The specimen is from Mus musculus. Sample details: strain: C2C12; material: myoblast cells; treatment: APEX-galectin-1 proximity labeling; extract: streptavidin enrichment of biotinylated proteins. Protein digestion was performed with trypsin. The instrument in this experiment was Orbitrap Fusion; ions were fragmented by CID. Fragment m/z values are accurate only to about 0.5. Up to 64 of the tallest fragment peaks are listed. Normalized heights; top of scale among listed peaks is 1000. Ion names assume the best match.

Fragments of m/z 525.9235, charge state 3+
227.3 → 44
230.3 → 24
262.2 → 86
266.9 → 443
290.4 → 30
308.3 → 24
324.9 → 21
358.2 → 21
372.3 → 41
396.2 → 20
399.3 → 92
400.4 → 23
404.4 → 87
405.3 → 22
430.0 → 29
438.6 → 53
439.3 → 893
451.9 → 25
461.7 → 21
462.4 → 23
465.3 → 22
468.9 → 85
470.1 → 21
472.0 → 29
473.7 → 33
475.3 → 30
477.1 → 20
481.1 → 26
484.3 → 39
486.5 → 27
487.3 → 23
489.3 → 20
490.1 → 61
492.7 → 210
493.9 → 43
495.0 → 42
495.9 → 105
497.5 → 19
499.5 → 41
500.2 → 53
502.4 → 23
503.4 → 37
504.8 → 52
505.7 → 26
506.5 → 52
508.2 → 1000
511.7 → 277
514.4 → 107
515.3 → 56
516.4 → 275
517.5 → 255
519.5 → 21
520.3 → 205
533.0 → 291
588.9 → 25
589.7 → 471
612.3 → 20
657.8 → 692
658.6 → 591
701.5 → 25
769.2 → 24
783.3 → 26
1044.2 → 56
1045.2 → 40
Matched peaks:
b2: 262.2
y2^2: 266.9
b3: 399.3
b3 13C: 400.4
y4^2: 404.4
y8^3: 439.3
b7^2: 465.3
y5^2: 468.9
y9^3: 492.7
y2-H2O or b8-NH3^2: 514.4
precursor-H2O^3: 520.3
y6^2: 533.0
y7^2: 589.7
y8^2: 657.8
b9^2: 701.5
b6: 769.2
b8: 1044.2
b8 13C: 1045.2
Plausible peptides: {"TC(cam)HIQEC(cam)DK(tmt)R": "firm, 99%"}
Explained intensity: 51%; Backbone bonds with an ion: 9 of 9; Organism: Mus musculus